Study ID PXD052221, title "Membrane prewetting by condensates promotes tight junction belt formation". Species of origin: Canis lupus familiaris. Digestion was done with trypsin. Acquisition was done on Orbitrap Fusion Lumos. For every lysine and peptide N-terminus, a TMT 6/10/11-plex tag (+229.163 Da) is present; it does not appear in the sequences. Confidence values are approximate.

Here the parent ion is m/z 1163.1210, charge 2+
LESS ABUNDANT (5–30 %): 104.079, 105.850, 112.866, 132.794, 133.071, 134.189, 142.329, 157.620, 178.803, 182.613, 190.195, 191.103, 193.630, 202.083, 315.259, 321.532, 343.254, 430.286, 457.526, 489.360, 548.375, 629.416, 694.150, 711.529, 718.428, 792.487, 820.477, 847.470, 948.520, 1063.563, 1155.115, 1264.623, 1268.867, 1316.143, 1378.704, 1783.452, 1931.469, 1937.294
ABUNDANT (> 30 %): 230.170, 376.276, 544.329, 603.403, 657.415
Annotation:
230.170 tag ion
544.329 b3+
657.415 b4+
376.276 y1+
603.403 y3+
629.416 a4+
343.254 b1+
315.259 a1+
430.286 b2+
489.360 y2+
820.477 b5+
1063.563 b7+
792.487 a5+
718.428 y4+
202.083 int. SN
847.470 y5+
Best candidate: LSNLYQDNSLTEDNLK
Match confidence: 0.99
Calculated mass: 2324.2266 Da | Mass error: +0.4 ppm | Species: Canis lupus | Measured neutral mass: 2324.227 Da | Residues whose order the peaks leave open: Q6-D7, N8-T11